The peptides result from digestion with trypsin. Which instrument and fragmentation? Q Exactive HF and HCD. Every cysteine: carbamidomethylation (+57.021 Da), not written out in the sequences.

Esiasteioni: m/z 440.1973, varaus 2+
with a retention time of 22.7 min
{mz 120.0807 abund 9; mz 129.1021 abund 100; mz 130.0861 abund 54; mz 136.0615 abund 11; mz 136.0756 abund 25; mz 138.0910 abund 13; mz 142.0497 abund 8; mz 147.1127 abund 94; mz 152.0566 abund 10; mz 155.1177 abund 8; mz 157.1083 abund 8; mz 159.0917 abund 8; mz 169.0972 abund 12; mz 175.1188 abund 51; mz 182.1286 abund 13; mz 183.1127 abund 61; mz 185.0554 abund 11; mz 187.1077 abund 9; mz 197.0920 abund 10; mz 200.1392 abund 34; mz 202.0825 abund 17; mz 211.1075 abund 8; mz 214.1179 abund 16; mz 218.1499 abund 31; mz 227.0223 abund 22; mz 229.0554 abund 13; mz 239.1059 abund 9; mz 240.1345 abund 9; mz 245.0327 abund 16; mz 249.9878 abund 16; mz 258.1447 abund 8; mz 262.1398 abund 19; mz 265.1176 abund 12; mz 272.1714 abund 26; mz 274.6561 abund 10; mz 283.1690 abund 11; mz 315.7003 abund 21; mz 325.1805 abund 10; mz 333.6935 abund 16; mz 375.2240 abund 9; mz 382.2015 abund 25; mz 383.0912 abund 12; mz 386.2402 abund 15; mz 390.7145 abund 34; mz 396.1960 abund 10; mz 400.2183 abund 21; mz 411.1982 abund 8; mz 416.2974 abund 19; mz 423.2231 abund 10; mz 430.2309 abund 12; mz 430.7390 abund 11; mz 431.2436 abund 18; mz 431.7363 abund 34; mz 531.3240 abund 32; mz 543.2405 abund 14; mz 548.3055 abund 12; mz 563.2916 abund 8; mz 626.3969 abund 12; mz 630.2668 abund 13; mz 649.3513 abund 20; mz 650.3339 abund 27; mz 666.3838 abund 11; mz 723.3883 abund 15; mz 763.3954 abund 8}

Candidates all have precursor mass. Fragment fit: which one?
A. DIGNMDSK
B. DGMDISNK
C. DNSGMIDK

Candidate C, DNSGMIDK.

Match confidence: good, 95%
Identified fragments: [(129.1021, "y1-H2O"), (130.0861, "y1-NH3"), (147.1127, "y1"), (202.0825, "a2"), (262.1398, "y2"), (375.2240, "y3"), (563.2916, "y5")]